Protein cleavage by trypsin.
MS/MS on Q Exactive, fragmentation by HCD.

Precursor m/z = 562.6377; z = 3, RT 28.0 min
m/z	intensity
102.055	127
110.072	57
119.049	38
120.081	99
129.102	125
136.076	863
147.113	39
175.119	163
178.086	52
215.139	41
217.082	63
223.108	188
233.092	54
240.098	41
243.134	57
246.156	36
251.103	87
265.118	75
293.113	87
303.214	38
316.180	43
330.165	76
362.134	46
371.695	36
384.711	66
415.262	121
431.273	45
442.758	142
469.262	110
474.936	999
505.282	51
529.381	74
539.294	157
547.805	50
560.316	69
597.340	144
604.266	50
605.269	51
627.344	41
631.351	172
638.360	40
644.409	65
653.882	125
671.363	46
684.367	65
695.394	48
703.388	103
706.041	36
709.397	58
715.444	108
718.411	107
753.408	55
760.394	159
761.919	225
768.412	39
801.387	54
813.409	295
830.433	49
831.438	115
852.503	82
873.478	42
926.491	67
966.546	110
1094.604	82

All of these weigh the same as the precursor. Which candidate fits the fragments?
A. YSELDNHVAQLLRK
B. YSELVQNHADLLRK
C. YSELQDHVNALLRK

B.

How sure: confident
Assigned peaks:
147.113,y1 +K
303.214,y2 +R
529.381,y4 +LL
644.409,y5 +D
715.444,y6 +A
852.503,y7 +H
966.546,y8 +N
1094.604,y9 +Q
547.805,y9^2
597.340,y10^2 +V
653.882,y11^2 +L
761.919,y13^2 +SE
251.103,b2 +YS
129.102,y1-H2O
539.294,y9-NH3^2
709.397,y12-H2O^2
753.408,y13-NH3^2
233.092,b2-H2O
362.134,b3-H2O
223.108,a2
330.165,int. SEL
102.055,Imm-E
110.072,Imm-H
136.076,Imm-Y